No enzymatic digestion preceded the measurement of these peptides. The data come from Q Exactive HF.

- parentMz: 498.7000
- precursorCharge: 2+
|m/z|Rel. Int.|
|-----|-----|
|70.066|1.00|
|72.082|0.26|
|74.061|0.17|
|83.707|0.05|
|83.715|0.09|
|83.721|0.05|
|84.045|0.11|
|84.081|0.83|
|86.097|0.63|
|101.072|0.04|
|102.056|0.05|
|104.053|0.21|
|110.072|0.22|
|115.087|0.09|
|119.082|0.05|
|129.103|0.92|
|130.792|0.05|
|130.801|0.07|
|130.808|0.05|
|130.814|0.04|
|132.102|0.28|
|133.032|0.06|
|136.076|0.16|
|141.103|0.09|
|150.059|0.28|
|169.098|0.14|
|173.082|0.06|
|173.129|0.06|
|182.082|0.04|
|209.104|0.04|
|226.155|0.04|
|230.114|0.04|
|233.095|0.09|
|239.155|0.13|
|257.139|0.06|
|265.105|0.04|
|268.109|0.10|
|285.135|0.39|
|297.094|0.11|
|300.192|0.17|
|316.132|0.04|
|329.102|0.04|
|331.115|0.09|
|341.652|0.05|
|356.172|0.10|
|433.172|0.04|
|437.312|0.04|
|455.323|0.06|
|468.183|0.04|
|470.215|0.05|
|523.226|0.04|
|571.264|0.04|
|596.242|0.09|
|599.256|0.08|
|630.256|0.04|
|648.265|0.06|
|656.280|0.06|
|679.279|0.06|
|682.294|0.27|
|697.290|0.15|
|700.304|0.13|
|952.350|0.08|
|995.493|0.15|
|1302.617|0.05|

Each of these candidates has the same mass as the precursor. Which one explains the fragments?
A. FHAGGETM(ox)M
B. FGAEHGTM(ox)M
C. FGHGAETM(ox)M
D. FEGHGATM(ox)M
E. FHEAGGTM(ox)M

Choice A, FHAGGETM(ox)M. Number of matched b and y ions: 7 for A, 4 for B, 5 for C, 4 for D and 5 for E.

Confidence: 0.99
Interpreted peaks: 150.059 (y1), 297.094 (y2), 285.135 (b2), 356.172 (b3), 470.215 (b5), 599.256 (b6), 700.304 (b7), 233.095 (y2-CH4SO), 648.265 (y7-CH4SO), 682.294 (b7-H2O), 341.652 (b7-H2O²⁺), 257.139 (a2), 571.264 (a6), 74.061 (imm T), 84.045 (imm E-H2O), 102.056 (imm E), 104.053 (imm M), 110.072 (imm H)